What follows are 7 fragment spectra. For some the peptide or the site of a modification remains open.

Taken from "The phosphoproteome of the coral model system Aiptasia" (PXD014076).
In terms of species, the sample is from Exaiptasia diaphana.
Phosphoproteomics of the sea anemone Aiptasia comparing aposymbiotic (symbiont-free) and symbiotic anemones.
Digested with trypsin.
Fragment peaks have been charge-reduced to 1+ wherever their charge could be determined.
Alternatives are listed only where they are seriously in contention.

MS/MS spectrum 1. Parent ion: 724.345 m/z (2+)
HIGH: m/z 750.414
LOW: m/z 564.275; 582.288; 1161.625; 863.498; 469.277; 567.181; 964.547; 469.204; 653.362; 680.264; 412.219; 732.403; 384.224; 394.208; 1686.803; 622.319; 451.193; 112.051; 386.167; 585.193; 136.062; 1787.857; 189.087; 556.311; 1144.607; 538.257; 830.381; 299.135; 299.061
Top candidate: TSS[+79.9663]QTIPPSPGPAK - very high, 98%
Molecular formula: C59H99N16O24P
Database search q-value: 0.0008
Taxon: Exaiptasia diaphana
Precursor neutral mass: 1446.675 Da
Assigned peaks: [(189.087, "b2"), (386.167, "b4-H3PO4"), (469.277, "y5"), (556.311, "y6"), (567.181, "b5-H2O"), (585.193, "b5"), (653.362, "y7"), (680.264, "b6-H2O"), (732.403, "y8-H2O"), (750.414, "y8"), (863.498, "y9"), (964.547, "y10"), (1161.625, "y12-H3PO4")]

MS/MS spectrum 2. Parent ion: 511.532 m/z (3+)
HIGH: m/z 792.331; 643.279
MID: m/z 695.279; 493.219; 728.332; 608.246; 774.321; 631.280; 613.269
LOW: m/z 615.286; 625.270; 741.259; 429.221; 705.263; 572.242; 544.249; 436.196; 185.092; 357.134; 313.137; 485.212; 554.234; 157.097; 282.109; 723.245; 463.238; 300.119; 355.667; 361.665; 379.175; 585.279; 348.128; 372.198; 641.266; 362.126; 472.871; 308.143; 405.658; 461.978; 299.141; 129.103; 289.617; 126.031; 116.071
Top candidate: S[+79.9663]SRGDSAPSDGGGM[+15.9949]R - low, 50% / SS[+79.9663]RGDSAPSDGGGM[+15.9949]R - low, 40%
The doubt is over which residue is modified.
Taxon: Exaiptasia diaphana
Precursor neutral mass: 1531.574 Da
Assigned peaks (top candidate): [(157.097, "int PS-CO"), (185.092, "int PS"), (282.109, "int PSD-H2O"), (300.119, "int PSD"), (362.126, "b7-H2O++"), (372.198, "y4-CH4SO"), (379.175, "y3"), (429.221, "y5-CH4SO"), (436.196, "y4"), (485.212, "b5-H3PO4"), (493.219, "y5"), (544.249, "y6-CH4SO"), (572.242, "b6-H3PO4"), (608.246, "y6"), (631.280, "y7-CH4SO"), (643.279, "b7-H3PO4"), (695.279, "y7"), (723.245, "b7-H2O"), (728.332, "y8-CH4SO"), (741.259, "b7"), (774.321, "y8-H2O"), (792.331, "y8")]

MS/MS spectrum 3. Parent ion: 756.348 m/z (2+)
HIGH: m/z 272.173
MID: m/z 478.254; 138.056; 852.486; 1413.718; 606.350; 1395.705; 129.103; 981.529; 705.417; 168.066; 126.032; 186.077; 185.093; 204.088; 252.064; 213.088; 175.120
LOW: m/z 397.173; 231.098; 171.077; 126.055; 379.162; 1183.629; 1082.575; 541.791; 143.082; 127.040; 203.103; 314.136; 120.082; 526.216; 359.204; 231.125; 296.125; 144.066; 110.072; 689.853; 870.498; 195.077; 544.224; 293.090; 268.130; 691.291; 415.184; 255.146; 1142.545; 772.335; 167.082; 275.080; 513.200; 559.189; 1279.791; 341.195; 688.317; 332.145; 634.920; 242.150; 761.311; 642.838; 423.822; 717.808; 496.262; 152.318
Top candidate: ETTTEFVKHS[+79.9663]PR - very high, 99%
Molecular formula: C62H99N18O24P
Taxon: Exaiptasia diaphana
Precursor neutral mass: 1510.681 Da
Assigned peaks: [(110.072, "H immonium"), (120.082, "F immonium"), (175.120, "y1"), (203.103, "a2"), (213.088, "b2-H2O"), (231.098, "b2"), (255.146, "y2-NH3"), (272.173, "y2"), (314.136, "b3-H2O"), (332.145, "b3"), (341.195, "y3-H3PO4"), (415.184, "b4-H2O"), (478.254, "y4-H3PO4"), (541.791, "y9-H3PO4++"), (544.224, "b5-H2O"), (606.350, "y5-H3PO4"), (642.838, "y11-H3PO4++"), (691.291, "b6-H2O"), (705.417, "y6-H3PO4"), (852.486, "y7-H3PO4"), (981.529, "y8-H3PO4"), (1082.575, "y9-H3PO4"), (1142.545, "b10-H3PO4"), (1183.629, "y10-H3PO4")]

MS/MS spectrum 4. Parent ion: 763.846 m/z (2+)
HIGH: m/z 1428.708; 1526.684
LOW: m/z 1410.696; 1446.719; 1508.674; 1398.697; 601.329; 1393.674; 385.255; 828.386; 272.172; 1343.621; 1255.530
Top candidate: LRGETSS[+79.9663]DSELPR - low, 45% / LRGETS[+79.9663]SDSELPR - very low, 30% / LRGET[+79.9663]SSDSELPR - very low, 15%
The doubt is over which residue is modified.
Taxon: Exaiptasia diaphana
Precursor neutral mass: 1525.677 Da
Assigned peaks (top candidate): [(272.172, "y2"), (385.255, "y3"), (601.329, "y5"), (828.386, "b8-H3PO4"), (1255.530, "b11"), (1526.684, "parent")]

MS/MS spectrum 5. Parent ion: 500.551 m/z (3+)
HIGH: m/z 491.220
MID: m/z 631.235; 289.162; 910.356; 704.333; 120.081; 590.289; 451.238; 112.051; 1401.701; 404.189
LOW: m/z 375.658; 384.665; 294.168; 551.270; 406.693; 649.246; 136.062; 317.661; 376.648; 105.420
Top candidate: RHS[+79.9663]STFNVSDNR - moderate, 75% / RHSS[+79.9663]TFNVSDNR - very low, 20% / RHSST[+79.9663]FNVSDNR - very low, 5%
The doubt is over which residue is modified.
Taxon: Exaiptasia diaphana
Precursor neutral mass: 1498.631 Da
Assigned peaks (top candidate): [(120.081, "F immonium"), (289.162, "y2"), (294.168, "b2"), (404.189, "y3"), (406.693, "b7-H3PO4++"), (491.220, "y4"), (551.270, "b5-H3PO4"), (590.289, "y5"), (631.235, "b5-H2O"), (649.246, "b5"), (704.333, "y6"), (910.356, "b7")]

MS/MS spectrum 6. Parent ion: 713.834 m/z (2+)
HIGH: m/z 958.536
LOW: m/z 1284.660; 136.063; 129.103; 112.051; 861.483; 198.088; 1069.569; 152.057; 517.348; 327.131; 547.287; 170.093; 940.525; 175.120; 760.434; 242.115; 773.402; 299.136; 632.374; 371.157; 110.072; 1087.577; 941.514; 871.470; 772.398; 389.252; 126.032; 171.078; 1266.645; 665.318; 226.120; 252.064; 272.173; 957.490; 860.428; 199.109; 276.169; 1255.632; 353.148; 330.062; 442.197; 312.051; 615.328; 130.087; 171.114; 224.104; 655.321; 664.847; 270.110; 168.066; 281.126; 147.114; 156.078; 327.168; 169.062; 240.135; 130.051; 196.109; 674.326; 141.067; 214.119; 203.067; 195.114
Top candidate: TS[+79.9663]AEPTQDKLTR - moderate, 70% / T[+79.9663]SAEPTQDKLTR - very low, 30%
The doubt is over which residue is modified.
Precursor neutral mass: 1425.653 Da
Assigned peaks (top candidate): [(171.078, "b2-H3PO4"), (171.114, "int PT-CO"), (175.120, "y1"), (199.109, "int PT"), (242.115, "b3-H3PO4"), (276.169, "y2"), (327.168, "int PTQ"), (371.157, "b4-H3PO4"), (389.252, "y3"), (442.197, "int PTQD"), (517.348, "y4"), (632.374, "y5"), (664.847, "parent-H3PO4++"), (760.434, "y6"), (861.483, "y7"), (940.525, "y8-H2O"), (941.514, "y8-NH3"), (958.536, "y8"), (1069.569, "y9-H2O"), (1087.577, "y9")]

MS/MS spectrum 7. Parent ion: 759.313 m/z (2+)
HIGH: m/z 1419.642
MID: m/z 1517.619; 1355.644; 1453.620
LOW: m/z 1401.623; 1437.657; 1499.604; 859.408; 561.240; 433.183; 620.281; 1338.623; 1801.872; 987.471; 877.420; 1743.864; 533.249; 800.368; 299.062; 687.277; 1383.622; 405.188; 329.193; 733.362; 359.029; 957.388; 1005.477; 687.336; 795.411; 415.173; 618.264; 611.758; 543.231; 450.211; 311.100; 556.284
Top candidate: [-17.0265]-QPSHQGS[+79.9663]ISGM[+15.9949]GPR - high, 90%
Molecular formula: C58H93N20O24PS
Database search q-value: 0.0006
Taxon: Exaiptasia diaphana
Precursor neutral mass: 1516.611 Da
Assigned peaks: [(329.193, "y3"), (405.188, "a4"), (415.173, "b4-H2O"), (433.183, "b4"), (533.249, "y5"), (543.231, "y10++"), (556.284, "y6-CH4SO"), (561.240, "b5"), (611.758, "y11++"), (618.264, "b6"), (620.281, "y6"), (687.277, "b7-H3PO4"), (733.362, "y7"), (800.368, "b8-H3PO4"), (859.408, "y9-H3PO4"), (957.388, "y9"), (987.471, "y10-H3PO4"), (1517.619, "parent")]